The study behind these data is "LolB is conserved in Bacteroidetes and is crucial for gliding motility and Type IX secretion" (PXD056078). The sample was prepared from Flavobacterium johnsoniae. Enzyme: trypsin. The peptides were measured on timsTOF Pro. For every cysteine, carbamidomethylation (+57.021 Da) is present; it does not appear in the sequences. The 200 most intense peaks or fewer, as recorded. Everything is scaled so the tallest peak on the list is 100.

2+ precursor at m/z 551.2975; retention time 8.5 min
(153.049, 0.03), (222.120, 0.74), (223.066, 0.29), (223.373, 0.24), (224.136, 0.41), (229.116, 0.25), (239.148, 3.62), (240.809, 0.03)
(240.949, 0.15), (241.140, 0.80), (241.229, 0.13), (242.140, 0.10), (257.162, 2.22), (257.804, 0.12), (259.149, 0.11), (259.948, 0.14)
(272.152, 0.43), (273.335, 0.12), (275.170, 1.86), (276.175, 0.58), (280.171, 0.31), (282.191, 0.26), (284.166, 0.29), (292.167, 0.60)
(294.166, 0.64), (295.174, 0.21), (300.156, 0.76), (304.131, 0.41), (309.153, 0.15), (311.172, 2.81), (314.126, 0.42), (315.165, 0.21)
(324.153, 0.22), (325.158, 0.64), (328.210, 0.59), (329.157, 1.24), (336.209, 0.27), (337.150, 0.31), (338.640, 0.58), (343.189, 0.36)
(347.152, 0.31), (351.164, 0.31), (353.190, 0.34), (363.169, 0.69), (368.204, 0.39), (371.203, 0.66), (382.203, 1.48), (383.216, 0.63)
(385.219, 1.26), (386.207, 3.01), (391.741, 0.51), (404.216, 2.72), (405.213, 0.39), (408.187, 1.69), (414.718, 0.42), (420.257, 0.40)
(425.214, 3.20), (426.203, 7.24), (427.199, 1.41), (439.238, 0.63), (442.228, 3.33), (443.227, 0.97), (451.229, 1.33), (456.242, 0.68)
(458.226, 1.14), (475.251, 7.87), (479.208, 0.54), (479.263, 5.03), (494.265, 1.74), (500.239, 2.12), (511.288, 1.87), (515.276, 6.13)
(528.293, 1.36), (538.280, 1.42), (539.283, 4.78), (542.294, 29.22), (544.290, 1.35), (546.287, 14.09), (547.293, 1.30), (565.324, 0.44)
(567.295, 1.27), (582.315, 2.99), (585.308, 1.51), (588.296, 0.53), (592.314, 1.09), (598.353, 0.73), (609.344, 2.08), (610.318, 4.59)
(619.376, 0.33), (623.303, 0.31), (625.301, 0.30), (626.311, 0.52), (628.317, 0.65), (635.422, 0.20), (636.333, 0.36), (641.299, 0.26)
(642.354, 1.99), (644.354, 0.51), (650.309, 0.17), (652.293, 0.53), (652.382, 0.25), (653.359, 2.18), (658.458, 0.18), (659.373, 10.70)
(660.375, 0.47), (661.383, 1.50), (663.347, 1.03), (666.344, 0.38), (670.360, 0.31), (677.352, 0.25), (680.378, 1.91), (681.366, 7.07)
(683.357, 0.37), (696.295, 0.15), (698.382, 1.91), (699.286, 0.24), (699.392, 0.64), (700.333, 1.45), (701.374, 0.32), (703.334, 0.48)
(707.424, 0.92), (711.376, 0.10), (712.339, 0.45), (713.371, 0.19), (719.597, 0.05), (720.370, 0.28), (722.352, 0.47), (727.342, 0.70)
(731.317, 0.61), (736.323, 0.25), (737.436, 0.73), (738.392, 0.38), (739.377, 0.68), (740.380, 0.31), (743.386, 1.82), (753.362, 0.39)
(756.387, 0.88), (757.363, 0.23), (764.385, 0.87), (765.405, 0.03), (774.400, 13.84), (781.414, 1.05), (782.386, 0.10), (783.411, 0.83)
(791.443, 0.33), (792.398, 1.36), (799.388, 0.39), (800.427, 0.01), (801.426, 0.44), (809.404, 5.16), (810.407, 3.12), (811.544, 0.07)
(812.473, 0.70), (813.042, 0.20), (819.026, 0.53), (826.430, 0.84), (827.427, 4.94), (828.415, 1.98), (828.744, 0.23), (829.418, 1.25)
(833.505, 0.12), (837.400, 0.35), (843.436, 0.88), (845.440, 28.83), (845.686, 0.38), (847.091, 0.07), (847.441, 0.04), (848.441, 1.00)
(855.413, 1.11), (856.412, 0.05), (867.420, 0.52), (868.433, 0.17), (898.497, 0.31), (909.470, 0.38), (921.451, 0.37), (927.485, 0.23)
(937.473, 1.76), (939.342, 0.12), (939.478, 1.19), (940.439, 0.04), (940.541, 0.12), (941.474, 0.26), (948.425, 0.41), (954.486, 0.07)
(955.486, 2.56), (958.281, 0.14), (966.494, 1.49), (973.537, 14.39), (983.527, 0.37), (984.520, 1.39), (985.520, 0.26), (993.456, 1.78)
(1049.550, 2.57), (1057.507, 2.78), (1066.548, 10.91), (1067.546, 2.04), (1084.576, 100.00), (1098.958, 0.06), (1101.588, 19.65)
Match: QKADLAAEQK, firm, 99%
Molecular formula: C46H80N14O17 | Theoretical neutral mass: 1100.5826 Da | Mass error: -1.9 ppm | Matched intensity: 49% | Measured neutral mass: 1100.580 Da | Residues whose order the peaks leave open: none
Peak labels: y2 at 275.170, y3 at 404.216, y4 at 475.251, y5 at 546.287, y6 at 659.373, y7 at 774.400, y8 at 845.440, y9 at 973.537, b2 at 257.162, b7 at 698.382, b8 at 827.427, b9 at 955.486, y3-H2O at 386.207, y4-NH3 at 458.226, y6-NH3 at 642.354, y7-H2O at 756.387, y7-NH3 at 757.363, y8-NH3 at 828.415, b2-H2O at 239.148, b3-NH3 at 311.172, b4-H2O at 425.214, b4-NH3 at 426.203, b5-NH3 at 539.283, b6-H2O at 609.344, b6-NH3 at 610.318, b7-H2O at 680.378, b7-NH3 at 681.366, b8-H2O at 809.404, b8-H2O²⁺ at 405.213, b9-H2O at 937.473, a9 at 927.485, p-H2O²⁺ at 542.294, p at 1101.588, ADL internal at 300.156, KAD internal at 315.165, y2 13C at 276.175, y5 13C at 547.293, y6 13C at 660.375, b8-H2O 13C at 810.407, y8-NH3 13C at 829.418